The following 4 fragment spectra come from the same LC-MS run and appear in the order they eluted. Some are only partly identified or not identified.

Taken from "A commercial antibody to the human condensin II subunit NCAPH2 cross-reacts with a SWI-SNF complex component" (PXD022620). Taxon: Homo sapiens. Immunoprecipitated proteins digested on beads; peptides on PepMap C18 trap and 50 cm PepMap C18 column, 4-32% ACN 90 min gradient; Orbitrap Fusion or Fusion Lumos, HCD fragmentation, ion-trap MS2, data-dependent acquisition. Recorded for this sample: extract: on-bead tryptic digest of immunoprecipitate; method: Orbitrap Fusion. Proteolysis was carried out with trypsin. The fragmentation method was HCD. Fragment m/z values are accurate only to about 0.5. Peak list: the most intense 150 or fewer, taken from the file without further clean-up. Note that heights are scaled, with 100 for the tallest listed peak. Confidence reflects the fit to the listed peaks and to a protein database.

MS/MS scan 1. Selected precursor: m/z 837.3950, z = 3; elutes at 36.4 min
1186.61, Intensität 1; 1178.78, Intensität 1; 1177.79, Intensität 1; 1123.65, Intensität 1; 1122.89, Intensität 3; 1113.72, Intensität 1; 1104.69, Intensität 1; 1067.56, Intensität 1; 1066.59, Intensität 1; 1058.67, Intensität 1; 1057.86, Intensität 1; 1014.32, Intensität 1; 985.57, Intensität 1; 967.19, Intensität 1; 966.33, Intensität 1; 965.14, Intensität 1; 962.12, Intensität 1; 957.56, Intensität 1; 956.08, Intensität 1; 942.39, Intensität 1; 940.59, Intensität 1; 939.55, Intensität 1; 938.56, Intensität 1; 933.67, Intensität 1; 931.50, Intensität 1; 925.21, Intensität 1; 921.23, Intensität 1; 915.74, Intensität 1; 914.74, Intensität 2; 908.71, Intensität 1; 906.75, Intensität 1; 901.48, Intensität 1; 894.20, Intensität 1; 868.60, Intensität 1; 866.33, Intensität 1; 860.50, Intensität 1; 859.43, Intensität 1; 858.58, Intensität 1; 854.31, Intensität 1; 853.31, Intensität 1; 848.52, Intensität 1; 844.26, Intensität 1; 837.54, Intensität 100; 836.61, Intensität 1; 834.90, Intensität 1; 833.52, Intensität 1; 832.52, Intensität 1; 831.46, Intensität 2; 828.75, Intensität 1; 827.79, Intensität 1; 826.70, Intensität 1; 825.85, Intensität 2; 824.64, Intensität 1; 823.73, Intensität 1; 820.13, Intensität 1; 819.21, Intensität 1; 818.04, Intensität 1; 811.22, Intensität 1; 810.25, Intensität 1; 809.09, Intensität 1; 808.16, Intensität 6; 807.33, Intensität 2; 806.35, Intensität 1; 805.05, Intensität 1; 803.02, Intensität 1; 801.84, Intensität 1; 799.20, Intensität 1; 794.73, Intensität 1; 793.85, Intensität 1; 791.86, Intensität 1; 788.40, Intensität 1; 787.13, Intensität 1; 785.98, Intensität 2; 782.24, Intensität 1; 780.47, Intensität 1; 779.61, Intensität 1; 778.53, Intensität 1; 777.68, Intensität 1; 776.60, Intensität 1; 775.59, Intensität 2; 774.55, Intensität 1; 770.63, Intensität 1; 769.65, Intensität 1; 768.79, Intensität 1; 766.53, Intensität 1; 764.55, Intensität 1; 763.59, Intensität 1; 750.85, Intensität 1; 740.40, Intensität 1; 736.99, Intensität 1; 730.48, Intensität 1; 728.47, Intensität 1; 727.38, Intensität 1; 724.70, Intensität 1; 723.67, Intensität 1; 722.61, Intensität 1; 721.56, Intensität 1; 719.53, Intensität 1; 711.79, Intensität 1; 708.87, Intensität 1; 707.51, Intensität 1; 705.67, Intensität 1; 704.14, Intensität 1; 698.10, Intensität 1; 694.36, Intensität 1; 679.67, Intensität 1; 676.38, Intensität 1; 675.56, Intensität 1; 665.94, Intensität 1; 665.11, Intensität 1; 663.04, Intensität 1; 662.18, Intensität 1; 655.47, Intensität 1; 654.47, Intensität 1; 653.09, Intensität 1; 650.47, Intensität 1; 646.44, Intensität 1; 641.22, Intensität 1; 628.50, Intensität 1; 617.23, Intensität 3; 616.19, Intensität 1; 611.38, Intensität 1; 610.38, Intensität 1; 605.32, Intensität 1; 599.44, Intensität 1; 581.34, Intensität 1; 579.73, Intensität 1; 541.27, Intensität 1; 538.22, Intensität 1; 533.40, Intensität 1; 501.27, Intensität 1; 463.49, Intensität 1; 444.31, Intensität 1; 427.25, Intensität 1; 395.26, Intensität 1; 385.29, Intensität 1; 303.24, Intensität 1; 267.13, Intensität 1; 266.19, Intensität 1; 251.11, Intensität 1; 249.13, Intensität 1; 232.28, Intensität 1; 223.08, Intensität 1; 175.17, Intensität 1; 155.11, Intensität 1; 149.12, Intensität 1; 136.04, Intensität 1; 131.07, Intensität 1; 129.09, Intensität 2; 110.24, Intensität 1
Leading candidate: no confident match

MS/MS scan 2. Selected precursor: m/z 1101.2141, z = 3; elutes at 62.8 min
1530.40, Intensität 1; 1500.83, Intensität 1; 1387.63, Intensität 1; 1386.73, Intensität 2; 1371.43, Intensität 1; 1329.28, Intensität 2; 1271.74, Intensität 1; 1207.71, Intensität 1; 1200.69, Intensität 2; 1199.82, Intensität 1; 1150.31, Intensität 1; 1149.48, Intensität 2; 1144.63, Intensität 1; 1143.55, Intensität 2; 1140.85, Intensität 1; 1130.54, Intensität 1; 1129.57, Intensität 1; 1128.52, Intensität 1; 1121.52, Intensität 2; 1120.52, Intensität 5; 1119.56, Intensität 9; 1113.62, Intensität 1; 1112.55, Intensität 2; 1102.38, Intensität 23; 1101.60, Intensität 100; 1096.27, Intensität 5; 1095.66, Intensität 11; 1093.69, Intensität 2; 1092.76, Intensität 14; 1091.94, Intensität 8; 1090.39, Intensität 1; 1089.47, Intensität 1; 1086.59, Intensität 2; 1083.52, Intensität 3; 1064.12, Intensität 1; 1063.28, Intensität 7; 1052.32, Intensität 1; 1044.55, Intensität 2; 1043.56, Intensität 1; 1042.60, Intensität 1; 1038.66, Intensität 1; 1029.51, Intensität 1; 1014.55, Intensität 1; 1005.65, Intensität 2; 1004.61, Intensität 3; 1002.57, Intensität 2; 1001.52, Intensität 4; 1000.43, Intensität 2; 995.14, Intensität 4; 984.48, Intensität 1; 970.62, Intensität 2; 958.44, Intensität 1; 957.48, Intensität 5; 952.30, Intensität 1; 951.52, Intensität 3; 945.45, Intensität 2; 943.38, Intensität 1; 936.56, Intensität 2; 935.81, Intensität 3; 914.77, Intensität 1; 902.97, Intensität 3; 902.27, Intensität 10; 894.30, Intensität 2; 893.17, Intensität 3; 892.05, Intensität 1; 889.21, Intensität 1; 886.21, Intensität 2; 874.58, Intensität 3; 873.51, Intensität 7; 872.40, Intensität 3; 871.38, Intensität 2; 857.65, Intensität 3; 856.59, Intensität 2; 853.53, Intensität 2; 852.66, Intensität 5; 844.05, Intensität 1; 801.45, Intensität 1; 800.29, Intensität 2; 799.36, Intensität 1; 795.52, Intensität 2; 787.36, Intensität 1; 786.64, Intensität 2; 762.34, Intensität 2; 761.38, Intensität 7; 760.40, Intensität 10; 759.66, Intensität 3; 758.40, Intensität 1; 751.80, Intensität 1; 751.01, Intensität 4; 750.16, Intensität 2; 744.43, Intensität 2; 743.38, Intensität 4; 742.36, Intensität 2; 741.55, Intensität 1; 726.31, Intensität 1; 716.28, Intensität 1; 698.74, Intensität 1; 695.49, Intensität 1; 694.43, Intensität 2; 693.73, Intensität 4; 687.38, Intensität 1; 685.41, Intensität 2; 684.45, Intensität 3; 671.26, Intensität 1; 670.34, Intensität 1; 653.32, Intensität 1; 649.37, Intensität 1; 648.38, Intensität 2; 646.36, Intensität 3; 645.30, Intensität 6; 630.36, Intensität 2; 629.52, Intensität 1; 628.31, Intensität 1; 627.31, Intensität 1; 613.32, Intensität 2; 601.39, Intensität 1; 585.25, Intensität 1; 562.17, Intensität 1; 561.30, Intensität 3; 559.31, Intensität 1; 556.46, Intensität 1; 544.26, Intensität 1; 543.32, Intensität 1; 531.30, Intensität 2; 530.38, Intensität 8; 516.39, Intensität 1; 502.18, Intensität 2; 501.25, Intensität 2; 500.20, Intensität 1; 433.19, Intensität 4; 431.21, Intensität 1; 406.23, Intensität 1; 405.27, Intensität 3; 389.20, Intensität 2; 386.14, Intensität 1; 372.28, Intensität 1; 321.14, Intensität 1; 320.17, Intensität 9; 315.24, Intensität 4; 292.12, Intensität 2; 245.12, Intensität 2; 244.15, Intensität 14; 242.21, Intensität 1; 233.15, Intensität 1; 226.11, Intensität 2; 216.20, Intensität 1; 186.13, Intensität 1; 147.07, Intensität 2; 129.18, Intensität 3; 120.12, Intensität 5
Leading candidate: SRTSVQTEDDQLIAGQ[Deamidated]SARAIMAQLPQEEK
Certainty: 0.20
Not ruled out: SRTSVQTEDDQLIAGQSAR[Deamidated]AIMAQLPQEEK, 0.20; SRTSVQTEDDQLIAGQSARAIMAQ[Deamidated]LPQEEK, 0.20; SRTSVQTEDDQ[Deamidated]LIAGQSARAIMAQLPQEEK, 0.10; other, 0.30
The site of the modification is ambiguous.
What each peak is for the first candidate: 147.07 = y1; 405.27 = y3; 630.36 = y5; 743.38 = y6; 372.28 = y6 2+; 1091.94 = y20 2+; 957.48 = y26 3+; 244.15 = b2; 760.40 = b7; 1004.61 = b9; 1119.56 = b10; 613.32 = y5-NH3; 226.11 = b2-H2O; 742.36 = b7-H2O; 872.40 = b8-NH3; 216.20 = a2; 1095.66 = precursor-H2O 3+; 406.23 = y3 13C; 744.43 = y6 13C; 1005.65 = b9 13C; 1120.52 = b10 13C

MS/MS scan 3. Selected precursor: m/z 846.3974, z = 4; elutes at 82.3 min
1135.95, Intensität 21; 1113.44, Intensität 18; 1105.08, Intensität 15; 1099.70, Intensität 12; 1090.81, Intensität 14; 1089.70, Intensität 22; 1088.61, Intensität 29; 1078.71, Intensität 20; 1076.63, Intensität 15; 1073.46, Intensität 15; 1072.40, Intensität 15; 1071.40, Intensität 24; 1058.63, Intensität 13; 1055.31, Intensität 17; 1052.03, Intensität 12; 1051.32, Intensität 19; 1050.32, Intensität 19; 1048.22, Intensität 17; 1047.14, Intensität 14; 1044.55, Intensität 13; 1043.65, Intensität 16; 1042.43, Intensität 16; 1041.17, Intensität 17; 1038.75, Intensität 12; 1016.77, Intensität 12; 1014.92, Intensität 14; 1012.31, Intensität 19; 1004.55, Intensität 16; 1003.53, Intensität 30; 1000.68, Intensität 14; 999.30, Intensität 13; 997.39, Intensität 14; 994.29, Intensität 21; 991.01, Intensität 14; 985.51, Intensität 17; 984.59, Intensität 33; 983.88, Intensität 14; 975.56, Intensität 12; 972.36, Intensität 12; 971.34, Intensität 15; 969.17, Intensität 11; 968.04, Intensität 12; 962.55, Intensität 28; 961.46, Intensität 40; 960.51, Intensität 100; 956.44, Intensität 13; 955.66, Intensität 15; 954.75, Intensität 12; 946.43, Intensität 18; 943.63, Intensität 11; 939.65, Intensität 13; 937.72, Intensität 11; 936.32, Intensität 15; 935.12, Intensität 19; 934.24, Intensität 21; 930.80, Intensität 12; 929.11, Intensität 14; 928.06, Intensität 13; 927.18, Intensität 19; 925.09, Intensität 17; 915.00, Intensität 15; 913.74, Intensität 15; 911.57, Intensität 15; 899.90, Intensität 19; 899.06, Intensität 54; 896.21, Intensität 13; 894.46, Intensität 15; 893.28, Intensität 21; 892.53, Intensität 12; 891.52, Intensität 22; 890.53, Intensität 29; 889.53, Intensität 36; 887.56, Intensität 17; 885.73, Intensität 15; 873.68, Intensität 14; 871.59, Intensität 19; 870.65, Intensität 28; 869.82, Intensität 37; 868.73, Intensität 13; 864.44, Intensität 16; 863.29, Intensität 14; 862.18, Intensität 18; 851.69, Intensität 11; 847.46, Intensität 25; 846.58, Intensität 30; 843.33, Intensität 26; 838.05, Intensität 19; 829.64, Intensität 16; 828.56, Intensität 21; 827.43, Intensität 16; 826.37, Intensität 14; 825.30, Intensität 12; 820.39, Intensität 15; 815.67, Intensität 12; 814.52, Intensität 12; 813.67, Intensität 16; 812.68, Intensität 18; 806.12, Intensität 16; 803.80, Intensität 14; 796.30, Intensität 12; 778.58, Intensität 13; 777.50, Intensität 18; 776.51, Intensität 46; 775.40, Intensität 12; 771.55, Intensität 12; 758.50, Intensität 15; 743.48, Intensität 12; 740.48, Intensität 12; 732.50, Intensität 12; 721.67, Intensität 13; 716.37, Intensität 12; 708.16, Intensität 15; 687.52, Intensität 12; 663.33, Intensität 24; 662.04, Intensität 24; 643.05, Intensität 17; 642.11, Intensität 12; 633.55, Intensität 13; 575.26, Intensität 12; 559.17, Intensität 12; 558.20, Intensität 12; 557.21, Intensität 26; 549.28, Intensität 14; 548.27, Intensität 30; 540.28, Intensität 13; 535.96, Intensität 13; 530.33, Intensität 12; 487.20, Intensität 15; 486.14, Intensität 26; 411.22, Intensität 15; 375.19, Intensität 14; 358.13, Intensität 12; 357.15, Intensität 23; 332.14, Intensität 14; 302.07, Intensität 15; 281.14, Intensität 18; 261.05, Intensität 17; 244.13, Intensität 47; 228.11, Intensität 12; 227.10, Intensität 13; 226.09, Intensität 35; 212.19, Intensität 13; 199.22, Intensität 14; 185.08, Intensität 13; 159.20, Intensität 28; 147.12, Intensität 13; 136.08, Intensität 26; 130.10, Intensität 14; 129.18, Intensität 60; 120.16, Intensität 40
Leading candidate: ENMEAISPLKN[Deamidated]GMVEDWDSFQAILDHTYK
Certainty: 0.85
Not ruled out: other, 0.15
Theoretical neutral mass: 3381.5533 Da; Protein: Actin-like protein 6A (ACTL6A, O96019); Order taken from the database: E1-N2, E4-A5, P8-E15, D16-F20, T27-Y28
What each peak is: 147.12 = y1; 411.22 = y3; 548.27 = y4; 663.33 = y5; 776.51 = y6; 889.53 = y7; 960.51 = y8; 1088.61 = y9; 869.82 = y14 2+; 899.06 = y23 3+; 244.13 = b2; 375.19 = b3; 575.26 = b5; 775.40 = b7; 129.18 = y1-H2O; 530.33 = y4-H2O; 226.09 = b2-H2O; 357.15 = b3-H2O; 120.16 = imm. F; 136.08 = imm. Y; 159.20 = imm. W; 549.28 = y4 13C; 777.50 = y6 13C; 961.46 = y8 13C; 1089.70 = y9 13C

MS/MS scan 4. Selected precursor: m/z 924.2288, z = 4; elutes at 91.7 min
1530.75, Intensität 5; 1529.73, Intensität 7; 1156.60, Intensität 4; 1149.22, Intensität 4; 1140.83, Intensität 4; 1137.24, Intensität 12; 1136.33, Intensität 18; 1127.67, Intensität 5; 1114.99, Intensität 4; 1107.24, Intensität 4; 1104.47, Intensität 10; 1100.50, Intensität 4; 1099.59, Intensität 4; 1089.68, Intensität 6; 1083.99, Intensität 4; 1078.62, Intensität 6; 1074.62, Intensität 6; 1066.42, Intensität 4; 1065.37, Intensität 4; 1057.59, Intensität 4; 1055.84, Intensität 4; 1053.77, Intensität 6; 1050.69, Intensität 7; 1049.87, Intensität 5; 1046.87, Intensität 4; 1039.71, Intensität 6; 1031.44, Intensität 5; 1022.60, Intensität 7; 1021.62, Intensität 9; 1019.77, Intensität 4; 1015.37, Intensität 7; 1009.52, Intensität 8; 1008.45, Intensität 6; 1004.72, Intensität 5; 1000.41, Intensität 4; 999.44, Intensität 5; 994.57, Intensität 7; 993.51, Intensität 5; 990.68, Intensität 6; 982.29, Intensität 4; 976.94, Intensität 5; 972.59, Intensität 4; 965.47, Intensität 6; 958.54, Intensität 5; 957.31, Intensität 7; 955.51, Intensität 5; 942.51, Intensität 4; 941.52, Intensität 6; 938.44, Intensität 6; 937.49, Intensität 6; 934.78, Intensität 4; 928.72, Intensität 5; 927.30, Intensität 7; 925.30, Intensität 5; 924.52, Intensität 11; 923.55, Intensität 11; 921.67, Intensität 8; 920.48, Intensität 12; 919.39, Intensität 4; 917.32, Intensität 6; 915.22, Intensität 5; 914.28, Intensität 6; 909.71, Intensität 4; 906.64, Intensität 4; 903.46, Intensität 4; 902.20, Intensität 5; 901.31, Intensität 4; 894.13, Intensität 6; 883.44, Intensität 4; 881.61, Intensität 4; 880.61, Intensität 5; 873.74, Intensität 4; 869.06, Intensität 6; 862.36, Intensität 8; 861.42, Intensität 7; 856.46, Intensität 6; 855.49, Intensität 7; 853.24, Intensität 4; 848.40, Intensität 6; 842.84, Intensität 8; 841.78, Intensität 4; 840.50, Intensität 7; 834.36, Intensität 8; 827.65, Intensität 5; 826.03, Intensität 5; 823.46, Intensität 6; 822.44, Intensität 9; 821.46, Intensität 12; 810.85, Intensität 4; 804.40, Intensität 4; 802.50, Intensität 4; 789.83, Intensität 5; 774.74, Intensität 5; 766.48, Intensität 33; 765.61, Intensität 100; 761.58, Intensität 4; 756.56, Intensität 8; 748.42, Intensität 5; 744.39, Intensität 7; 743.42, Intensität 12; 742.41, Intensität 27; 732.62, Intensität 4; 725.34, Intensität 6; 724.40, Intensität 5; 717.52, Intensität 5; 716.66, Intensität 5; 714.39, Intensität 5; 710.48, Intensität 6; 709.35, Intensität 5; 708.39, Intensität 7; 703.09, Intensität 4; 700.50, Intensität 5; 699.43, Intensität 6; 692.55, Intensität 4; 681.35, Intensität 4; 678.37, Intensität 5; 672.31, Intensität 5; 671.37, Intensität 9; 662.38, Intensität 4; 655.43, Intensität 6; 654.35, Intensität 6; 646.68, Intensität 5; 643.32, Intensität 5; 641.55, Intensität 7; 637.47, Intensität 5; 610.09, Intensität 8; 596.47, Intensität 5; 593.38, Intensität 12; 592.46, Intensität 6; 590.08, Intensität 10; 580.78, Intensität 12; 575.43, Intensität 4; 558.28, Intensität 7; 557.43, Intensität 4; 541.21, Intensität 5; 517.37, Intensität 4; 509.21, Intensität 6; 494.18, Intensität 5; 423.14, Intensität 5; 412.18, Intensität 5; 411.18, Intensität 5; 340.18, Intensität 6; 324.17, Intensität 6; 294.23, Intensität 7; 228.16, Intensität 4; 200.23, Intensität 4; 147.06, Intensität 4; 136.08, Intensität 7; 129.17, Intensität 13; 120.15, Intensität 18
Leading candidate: VNKDFGSIFSTLLPGANAM[Oxidation]LAPPEGQTVLDGLEFK picked at isotope +1
Certainty: 0.70
Not ruled out: VNKDFGSIFSTLLP[Oxidation]GANAMLAPPEGQTVLDGLEFK picked at isotope +1, 0.10; other, 0.20
The site of the modification is ambiguous.
Protein: Structural maintenance of chromosomes protein 2 (SMC2, O95347)
What each peak is for the first candidate: 147.06 = y1; 294.23 = y2; 593.38 = y5; 708.39 = y6; 821.46 = y7; 920.48 = y8; 1021.62 = y9; 1529.73 = y14; 765.61 = y14 2+; 1136.33 = y22 2+; 748.42 = b7; 861.42 = b8; 1008.45 = b9; 129.17 = y1-H2O; 120.15 = imm. F; 921.67 = y8 13C; 1022.60 = y9 13C; 1530.75 = y14 13C